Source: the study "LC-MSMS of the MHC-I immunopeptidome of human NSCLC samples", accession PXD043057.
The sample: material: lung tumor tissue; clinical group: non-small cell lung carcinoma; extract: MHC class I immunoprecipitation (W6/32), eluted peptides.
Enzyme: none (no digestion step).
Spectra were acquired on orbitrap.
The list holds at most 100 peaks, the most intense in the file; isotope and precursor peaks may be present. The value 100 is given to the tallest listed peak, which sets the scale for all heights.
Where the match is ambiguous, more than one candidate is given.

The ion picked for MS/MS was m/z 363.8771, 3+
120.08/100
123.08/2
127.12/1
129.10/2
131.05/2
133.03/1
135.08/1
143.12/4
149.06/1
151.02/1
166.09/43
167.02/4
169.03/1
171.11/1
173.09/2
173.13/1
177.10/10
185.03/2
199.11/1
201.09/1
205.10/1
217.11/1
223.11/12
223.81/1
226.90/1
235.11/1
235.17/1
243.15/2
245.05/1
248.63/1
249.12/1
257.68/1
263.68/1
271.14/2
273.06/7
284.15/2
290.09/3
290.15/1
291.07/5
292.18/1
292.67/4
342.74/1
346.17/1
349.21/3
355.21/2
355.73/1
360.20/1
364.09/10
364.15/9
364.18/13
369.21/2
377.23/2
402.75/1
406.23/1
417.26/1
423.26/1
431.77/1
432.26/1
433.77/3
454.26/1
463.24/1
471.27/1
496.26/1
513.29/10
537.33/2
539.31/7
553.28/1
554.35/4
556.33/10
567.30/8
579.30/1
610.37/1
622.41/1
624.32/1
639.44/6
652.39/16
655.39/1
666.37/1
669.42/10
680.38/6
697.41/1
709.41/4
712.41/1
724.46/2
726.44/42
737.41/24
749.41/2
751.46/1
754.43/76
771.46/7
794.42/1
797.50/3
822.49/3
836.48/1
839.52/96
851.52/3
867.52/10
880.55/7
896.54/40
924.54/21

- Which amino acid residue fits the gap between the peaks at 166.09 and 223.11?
  Here the gap is 57.02, a match for glycine (G) with its residue mass of 57.02.

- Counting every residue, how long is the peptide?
  Its length is 10 residues.

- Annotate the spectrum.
  120.08 is immonium F; 143.12 is LG-CO internal; 166.09 is y1; 171.11 is LG internal; 173.09 is a2; 201.09 is b2; 205.10 is y2-H2O; 223.11 is y2; 248.63 is b4-NH3^2; 284.15 is b5-NH3^2; 292.67 is b5^2; 349.21 is b6^2; 369.21 is b7-NH3^2; 454.26 is b9-NH3^2; 496.26 is b4-NH3; 513.29 is b4; 567.30 is b5-NH3; 669.42 is a6; 680.38 is b6-NH3; 697.41 is b6; 726.44 is a7; 737.41 is b7-NH3; 754.43 is b7; 839.52 is a8; 867.52 is b8; 896.54 is a9; 924.54 is b9

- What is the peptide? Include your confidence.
  AERRALGIGF (0.99)

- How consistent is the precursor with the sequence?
  A theoretical m/z of 363.8770 puts the error at +0.4 ppm.

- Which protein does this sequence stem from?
  Anthrax toxin receptor 1 (ANTXR1, Q9H6X2), residues 4 to 13.

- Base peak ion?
  The peak at m/z 120.08 is immonium F: the immonium ion of phenylalanine.

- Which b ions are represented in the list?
  b2, b4, b5, b6, b7, b8 and b9.